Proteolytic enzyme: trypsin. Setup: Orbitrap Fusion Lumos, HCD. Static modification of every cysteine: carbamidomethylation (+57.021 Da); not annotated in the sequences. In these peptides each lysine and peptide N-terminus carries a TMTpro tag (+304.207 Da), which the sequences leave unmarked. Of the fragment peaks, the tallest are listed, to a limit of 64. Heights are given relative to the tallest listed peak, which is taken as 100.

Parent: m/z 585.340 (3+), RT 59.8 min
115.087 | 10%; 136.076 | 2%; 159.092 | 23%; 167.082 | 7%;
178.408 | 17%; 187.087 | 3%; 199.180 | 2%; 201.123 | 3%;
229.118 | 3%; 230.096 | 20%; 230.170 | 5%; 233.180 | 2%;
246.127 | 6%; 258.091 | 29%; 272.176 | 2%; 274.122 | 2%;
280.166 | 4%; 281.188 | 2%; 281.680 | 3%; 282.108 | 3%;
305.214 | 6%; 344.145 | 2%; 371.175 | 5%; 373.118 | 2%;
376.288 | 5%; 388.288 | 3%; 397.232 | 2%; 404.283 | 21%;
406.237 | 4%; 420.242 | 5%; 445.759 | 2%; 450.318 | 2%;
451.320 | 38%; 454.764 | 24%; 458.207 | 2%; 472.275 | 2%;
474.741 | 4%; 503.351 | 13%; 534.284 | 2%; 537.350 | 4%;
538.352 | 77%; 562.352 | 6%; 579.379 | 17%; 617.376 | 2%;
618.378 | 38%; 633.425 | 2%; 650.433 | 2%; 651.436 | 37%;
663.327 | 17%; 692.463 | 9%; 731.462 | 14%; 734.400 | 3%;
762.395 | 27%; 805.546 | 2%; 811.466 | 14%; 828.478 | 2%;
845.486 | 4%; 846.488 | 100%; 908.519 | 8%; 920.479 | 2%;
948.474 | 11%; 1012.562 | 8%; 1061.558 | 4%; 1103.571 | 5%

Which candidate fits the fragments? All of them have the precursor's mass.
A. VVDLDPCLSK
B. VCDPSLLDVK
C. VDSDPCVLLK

Choice A (VVDLDPCLSK). Matched b and y ions: 13 for A, 2 for B and 2 for C.

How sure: 99%
Explained peaks: 201.123 int. LS, 229.118 int. DL, 230.096 int. PC-CO, 246.127 int. CL-CO, 258.091 int. PC, 274.122 int. CL, 305.214 intact tag, 344.145 int. DLD, 371.175 int. PCL, 373.118 int. DPC, 376.288 a1, 397.232 y4-H2O++, 404.283 b1, 406.237 y4++, 445.759 y5-H2O++, 451.320 y1, 454.764 y5++, 458.207 int. PCLS, 503.351 b2, 538.352 y2, 618.378 b3, 633.425 y3-H2O, 651.436 y3, 731.462 b4, 811.466 y4, 828.478 b5-H2O, 846.488 b5, 908.519 y5, 1103.571 b7